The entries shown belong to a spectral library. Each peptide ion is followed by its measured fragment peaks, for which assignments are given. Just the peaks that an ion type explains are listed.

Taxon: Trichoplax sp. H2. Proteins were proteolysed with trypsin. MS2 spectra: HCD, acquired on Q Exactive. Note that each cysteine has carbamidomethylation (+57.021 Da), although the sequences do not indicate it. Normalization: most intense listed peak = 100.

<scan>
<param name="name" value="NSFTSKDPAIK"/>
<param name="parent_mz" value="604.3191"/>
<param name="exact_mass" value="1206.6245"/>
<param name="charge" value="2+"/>
<mz_values>84.081 86.097 87.055 120.081 129.102 130.086 147.112 169.097 174.088 189.086 202.082 260.197 282.181 428.287 780.350 859.495</mz_values>
<intensity_values>50 45 9 16 70 14 52 15 12 13 17 21 11 100 20 12</intensity_values>
<assignment>"imm(K-17)" "imm(L/I)" "a1" "imm(F)" "y1-18" "y1-17" "y1" "int PA" "a2" "int TS" "b2" "y2" "int PAI" "y4" "b7" "y8"</assignment>
</scan>
How sure: 99%

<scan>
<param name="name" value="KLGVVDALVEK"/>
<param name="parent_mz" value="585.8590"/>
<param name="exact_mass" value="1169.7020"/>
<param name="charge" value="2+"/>
<mz_values>84.045 84.081 86.097 102.055 129.102 130.086 147.112 242.187 258.144 276.155 342.202 375.225 773.445 929.517</mz_values>
<intensity_values>8 48 100 4 56 7 11 3 3 4 4 4 3 9</intensity_values>
<assignment>"imm(E-18)" "imm(K-17)" "imm(L/I)" "imm(E)" "y1-18" "y1-17" "y1" "b2" "y2-18" "y2" "b7(2+)" "y3" "y7" "y9"</assignment>
</scan>
How sure: 99%